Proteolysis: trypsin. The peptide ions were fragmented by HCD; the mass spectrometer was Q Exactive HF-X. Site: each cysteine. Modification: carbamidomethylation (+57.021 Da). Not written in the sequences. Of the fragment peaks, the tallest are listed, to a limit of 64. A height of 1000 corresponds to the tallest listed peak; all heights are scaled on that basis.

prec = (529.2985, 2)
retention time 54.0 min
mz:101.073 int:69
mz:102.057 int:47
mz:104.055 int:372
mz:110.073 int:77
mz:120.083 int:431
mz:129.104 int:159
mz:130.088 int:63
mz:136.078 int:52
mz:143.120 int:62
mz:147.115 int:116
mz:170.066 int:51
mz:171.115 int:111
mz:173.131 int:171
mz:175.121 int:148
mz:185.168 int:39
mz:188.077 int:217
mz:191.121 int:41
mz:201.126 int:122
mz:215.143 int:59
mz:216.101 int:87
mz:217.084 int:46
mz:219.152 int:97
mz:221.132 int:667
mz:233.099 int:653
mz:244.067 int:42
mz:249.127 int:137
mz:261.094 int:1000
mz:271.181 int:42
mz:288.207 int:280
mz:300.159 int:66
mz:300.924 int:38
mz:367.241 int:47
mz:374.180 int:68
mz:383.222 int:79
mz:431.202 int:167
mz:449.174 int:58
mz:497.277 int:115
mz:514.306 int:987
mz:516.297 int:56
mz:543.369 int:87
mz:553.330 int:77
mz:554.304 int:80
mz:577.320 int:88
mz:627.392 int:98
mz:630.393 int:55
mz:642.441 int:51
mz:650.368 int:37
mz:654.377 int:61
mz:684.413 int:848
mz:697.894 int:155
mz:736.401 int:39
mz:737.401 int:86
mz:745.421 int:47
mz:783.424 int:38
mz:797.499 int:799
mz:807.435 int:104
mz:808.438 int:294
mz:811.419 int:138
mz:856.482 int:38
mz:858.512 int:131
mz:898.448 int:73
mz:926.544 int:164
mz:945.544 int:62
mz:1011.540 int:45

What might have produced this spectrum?
#1 MEIGIPELR: almost certain, 99%

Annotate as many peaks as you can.
immonium E	102.06
immonium M	104.06
internal IG-CO	143.12
internal IG	171.12
y1	175.12
a2	233.10
b2	261.09
y2-NH3	271.18
y2	288.21
internal EIG	300.16
b3	374.18
b4	431.20
y4-NH3	497.28
y4	514.31
y5	627.39
y6	684.41
y7	797.50
y8	926.54

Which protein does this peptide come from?
Fatty acid biosynthesis transcriptional regulator (fapR, A0A1D2LRS4, Brochothrix thermosphacta), residues 44 to 52.